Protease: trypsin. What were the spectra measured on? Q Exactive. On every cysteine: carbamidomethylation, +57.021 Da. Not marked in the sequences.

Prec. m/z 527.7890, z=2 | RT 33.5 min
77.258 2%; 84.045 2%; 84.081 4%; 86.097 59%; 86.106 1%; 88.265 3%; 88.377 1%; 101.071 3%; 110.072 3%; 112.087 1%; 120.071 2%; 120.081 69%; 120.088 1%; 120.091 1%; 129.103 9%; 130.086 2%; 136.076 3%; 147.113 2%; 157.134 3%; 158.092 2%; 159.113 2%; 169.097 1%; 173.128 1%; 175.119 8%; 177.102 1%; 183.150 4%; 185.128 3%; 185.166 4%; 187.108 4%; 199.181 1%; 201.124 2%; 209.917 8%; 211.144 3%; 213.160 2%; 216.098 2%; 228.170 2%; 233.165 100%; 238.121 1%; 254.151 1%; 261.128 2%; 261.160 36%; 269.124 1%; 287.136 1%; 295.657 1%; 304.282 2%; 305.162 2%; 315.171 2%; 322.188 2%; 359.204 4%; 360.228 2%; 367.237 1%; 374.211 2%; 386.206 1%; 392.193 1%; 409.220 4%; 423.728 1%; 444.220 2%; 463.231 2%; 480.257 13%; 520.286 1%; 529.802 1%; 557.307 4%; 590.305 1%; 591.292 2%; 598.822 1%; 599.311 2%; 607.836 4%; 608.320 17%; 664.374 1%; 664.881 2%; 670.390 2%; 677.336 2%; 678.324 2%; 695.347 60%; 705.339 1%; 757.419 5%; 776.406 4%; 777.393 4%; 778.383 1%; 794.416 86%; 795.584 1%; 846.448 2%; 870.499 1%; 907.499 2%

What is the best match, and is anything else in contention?
FIVSQASFR, probability 99%

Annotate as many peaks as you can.
233.165 (a2+) | 794.416 (y7+) | 120.081 (immonium F) | 695.347 (y6+) | 86.097 (immonium L/I) | 261.160 (b2+) | 608.320 (y5+) | 480.257 (y4+) | 175.119 (y1+) | 185.166 (IV-CO internal) | 409.220 (y3+) | 776.406 (y7-H2O+) | 557.307 (b5-H2O+) | 777.393 (y7-NH3+) | 187.108 (VS internal) | 101.071 (immonium Q) | 84.045 (immonium Q-NH3) | 322.188 (y2+) | 907.499 (y8+) | 305.162 (y2-NH3+) | 591.292 (y5-NH3+) | 360.228 (b3+) | 463.231 (y4-NH3+) | 678.324 (y6-NH3+) | 159.113 (VS-CO internal) | 677.336 (y6-H2O+) | 213.160 (IV internal) | 158.092 (y1-NH3+) | 216.098 (SQ internal) | 112.087 (immonium R-NH3) | 386.206 (VSQA internal) | 392.193 (y3-NH3+) | 590.305 (y5-H2O+) | 287.136 (SQA internal) | 295.657 (y5-H2O++) | 269.124 (SQA-H2O internal) | 169.097 (VS-H2O internal)

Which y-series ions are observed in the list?
y1, y2, y3, y4, y5, y6, y7 and y8.

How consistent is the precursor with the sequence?
The theoretical m/z is 527.7876, which gives an error of +2.6 ppm.

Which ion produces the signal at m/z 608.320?
mz=608.320; ion=y5+; description=the last 5 residues (QASFR), charge 1+

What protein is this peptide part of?
Proteasome subunit beta (TGGT1_254900, A0A125YJ26), residues 169 to 177.